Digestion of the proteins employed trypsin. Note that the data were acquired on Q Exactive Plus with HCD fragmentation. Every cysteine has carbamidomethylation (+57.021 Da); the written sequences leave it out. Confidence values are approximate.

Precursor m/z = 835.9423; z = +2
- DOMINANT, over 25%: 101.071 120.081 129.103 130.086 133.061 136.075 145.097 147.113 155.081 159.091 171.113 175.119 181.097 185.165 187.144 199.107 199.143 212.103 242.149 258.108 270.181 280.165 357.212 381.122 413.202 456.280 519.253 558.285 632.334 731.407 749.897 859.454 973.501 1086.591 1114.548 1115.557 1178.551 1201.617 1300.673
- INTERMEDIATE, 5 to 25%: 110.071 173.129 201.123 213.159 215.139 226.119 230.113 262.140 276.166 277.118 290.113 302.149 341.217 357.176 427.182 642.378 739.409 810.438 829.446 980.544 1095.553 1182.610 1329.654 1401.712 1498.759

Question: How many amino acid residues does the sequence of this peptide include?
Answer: 15 residues.

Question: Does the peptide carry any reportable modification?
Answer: No, none.

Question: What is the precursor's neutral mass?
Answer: A neutral mass of 1669.870 Da follows from (m/z − 1.00728) × 2.

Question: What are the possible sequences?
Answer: TAPTVDLNQVLNETR (prob. 0.99)

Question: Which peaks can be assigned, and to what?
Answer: 101.071 [Q immonium]; 145.097 [a2]; 155.081 [b2-H2O]; 175.119 [y1]; 242.149 [a3]; 276.166 [y2]; 341.217 [int QVL]; 357.176 [int LNE]; 413.202 [int PTVD]; 519.253 [y4]; 632.334 [y5]; 731.407 [y6]; 749.897 [y13++]; 859.454 [y7]; 973.501 [y8]; 1086.591 [y9]; 1201.617 [y10]; 1300.673 [y11]

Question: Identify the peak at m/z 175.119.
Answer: The ion at m/z 175.119 is y1, corresponding to the last residue (R), charge 1+.

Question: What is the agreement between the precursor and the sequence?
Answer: The error is +3.9 ppm relative to the theoretical m/z of 835.9390.

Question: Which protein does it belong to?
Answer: Keratin, type I cuticular Ha4 (KRT34, O76011), residues 215 to 229.